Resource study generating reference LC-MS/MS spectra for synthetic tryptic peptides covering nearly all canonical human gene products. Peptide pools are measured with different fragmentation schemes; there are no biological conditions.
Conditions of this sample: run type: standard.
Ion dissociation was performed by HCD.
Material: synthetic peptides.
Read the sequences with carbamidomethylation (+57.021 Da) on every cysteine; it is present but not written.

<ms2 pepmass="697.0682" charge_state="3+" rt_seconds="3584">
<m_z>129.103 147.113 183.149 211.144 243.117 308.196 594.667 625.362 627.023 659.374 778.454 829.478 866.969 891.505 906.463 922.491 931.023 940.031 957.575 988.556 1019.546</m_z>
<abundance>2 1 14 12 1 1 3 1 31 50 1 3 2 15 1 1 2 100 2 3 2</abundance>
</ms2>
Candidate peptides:
1. LPPPEDISGILKELQQLAK [0.99]
Molecular formula: C95H161N23O29
Precursor error: -0.1 ppm
Share of listed intensity explained: 97%
Identified fragments: [(129.103, "y(1)-H2O"), (147.113, "y(1)"), (183.149, "a(2)"), (211.144, "b(2)"), (308.196, "b(3)"), (627.023, "y(17)+++"), (659.374, "y(18)+++"), (778.454, "y(14)++"), (829.478, "y(7)"), (891.505, "y(16)++"), (906.463, "b(9)"), (931.023, "y(17)-H2O++"), (940.031, "y(17)++"), (957.575, "y(8)"), (988.556, "y(18)++"), (1019.546, "b(10)")]